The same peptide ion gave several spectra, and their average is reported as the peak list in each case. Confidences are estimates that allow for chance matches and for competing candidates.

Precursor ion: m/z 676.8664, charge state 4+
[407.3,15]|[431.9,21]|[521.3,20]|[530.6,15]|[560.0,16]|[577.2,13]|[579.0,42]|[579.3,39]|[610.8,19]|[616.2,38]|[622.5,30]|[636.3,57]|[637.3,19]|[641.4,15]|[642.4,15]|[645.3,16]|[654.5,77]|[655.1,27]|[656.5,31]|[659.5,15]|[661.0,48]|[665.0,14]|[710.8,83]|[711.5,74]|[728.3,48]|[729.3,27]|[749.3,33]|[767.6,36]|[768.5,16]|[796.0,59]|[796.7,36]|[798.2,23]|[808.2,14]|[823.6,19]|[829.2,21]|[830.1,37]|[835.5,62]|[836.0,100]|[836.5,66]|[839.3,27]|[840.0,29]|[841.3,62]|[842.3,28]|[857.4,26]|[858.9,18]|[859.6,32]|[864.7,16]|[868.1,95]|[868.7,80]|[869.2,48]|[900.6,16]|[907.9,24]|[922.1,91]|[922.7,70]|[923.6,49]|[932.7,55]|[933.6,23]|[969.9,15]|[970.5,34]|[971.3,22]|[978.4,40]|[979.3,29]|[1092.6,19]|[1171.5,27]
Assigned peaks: y7^2 = 431.9, y4 = 521.3, y16^3 = 579.0, y10^2 = 610.8, y5 = 636.3, y5 iso1 = 637.3, y11^2 = 654.5, y12^2 = 710.8, b6 = 728.3, b6 iso1 = 729.3, y6 = 749.3, y13^2 = 767.6, y14^2 = 796.0, y22^3 = 835.5, y15^2 = 839.3, b7 = 841.3, b7 iso1 = 842.3, b16^2 = 864.7, y16^2 = 868.1, b17^2 = 922.1, y17^2 = 932.7, b8 = 970.5, b18^2 = 978.4, y9 or b20^2 = 1092.6, b11 = 1171.5
Likeliest peptide: SLLREEIEGSGILSKDDIIDVM[Oxidation]KK
Confidence: 99%
Runners-up: nothing close
Modifications: oxidation on M22 | Protein: DNA-directed RNA polymerase subunit beta (rpoB, P0A8V2) | Taxon: Escherichia coli | Residues the ladder does not order: S1-L2, L3-E6, K15-D16, V21-K24

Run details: Source organism: Escherichia coli. These are CID spectra. The fragment scans are low resolution (about ±0.5 m/z).